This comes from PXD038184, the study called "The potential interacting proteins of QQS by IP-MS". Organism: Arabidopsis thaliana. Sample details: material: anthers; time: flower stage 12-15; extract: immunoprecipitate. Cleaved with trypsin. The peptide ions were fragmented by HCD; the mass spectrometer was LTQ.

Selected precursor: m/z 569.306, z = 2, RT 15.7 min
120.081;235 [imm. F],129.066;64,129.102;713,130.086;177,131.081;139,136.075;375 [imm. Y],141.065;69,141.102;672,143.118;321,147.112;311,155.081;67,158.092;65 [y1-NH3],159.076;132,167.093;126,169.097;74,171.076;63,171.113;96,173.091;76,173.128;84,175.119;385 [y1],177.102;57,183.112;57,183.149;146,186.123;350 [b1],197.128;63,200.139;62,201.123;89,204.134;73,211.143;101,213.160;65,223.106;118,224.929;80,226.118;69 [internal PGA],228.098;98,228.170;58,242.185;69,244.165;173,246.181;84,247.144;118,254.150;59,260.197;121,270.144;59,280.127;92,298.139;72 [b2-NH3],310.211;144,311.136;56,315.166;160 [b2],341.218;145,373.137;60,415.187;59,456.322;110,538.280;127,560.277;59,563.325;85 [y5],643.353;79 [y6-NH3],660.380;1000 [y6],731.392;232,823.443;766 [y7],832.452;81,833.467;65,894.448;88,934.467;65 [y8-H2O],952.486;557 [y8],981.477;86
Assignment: [Carbamidomethyl]-KEYPGAFIR (80%); K[Carbamidomethyl]EYPGAFIR (5%)
Same sequence; the site is what is uncertain.
Precursor neutral mass: 1136.597 Da